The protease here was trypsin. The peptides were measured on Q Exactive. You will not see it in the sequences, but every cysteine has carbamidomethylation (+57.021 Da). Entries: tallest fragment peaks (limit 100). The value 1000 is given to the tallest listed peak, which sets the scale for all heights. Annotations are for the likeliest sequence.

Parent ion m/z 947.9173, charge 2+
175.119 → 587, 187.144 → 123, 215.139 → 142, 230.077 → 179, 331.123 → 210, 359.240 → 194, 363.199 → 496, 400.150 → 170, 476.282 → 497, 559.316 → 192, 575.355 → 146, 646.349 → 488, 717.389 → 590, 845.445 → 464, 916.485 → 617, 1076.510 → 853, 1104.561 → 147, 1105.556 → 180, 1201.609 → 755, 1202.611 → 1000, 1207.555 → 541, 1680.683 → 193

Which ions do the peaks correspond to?
y1 = 175.119 | y3 = 359.240 | y5 = 559.316 | y6 = 646.349 | y7 = 717.389 | y8 = 845.445 | y9 = 916.485 | y10 = 1076.510 | y11 = 1207.555 | y16 = 1680.683 | b2 = 215.139 | a2 = 187.144 | int GGD = 230.077 | int TGGD = 331.123

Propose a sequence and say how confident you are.
  LTGGDDEMCAQASAEALR 0.99

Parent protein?
FrgA protein (frgA, Q1DD83), residues 834 to 851.

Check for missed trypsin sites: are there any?
Missed cleavages: none.

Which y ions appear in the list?
y1, y3, y5, y6, y7, y8, y9, y10, y11 and y16.

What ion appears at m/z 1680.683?
Peak m/z 1680.683 -> y16: the last 16 residues (GGDDEMCAQASAEALR), charge 1+.